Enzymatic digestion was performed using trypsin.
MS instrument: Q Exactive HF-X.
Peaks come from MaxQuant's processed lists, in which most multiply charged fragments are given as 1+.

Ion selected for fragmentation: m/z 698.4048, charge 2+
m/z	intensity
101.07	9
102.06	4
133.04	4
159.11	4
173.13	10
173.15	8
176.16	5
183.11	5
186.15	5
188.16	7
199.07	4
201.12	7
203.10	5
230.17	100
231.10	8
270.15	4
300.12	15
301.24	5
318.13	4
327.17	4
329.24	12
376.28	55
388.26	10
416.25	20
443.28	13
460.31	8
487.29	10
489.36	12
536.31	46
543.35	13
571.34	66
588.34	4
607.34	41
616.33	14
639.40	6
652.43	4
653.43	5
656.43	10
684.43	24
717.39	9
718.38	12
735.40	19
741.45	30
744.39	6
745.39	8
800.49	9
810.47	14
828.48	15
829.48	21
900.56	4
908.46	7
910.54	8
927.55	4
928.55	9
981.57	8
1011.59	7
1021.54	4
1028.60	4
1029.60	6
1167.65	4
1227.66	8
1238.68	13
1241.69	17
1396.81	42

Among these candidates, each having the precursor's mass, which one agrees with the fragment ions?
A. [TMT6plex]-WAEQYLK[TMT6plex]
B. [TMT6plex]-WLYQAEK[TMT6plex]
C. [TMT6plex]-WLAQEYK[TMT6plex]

Result: A, [TMT6plex]-WAEQYLK[TMT6plex].

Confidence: 0.99
Assignments:
| m/z | ion |
|---|---|
| 230.17 | intact tag |
| 376.28 | y1 |
| 416.25 | b1 |
| 616.33 | b3 |
| 489.36 | y2 |
| 487.29 | b2 |
| 388.26 | a1 |
| 101.07 | imm Q |
| 744.39 | b4 |
| 102.06 | imm E |
| 652.43 | y3 |
| 588.34 | a3 |